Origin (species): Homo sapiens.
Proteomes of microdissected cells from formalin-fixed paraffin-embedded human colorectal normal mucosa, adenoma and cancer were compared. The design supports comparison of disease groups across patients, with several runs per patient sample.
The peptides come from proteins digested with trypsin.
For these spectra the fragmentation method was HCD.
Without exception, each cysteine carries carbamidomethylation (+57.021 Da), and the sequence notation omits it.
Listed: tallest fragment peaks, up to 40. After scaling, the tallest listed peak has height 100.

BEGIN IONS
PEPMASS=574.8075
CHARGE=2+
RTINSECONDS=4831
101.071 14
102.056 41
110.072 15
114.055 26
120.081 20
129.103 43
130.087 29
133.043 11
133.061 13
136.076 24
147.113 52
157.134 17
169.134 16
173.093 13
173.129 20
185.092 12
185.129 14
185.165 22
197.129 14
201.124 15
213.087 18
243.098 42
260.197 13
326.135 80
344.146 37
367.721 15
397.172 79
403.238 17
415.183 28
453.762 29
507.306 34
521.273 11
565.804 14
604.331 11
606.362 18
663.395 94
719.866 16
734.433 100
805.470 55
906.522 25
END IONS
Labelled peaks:
147.113  y1
507.306  y4
663.395  y6
734.433  y7
367.721  y7++
805.470  y8
403.238  y8++
906.522  y9
453.762  y9++
114.055  b1
243.098  b2
344.146  b3
415.183  b4
129.103  y1-H2O
130.087  y1-NH3
326.135  b3-H2O
397.172  b4-H2O
565.804  prec-H2O++
173.093  int(TA)
102.056  immonium E
120.081  immonium F
Peptide call: [Acetyl]-AETAAGVGRFK, probability 99%
PTMs: acetylation on the N-terminus | Molecular formula: C50H81N15O16 | Calculated mass: 1147.5986 Da | Share of listed intensity explained: 75% | Backbone bonds with an ion: 7 of 10 | From protein: Transducin beta-like protein 3 (TBL3, Q12788) | Position in protein: 2-12 | Protein's organism: Homo sapiens | Neutral mass: 1147.600 Da | Stretches of unproven order: G6-V7, G8-F10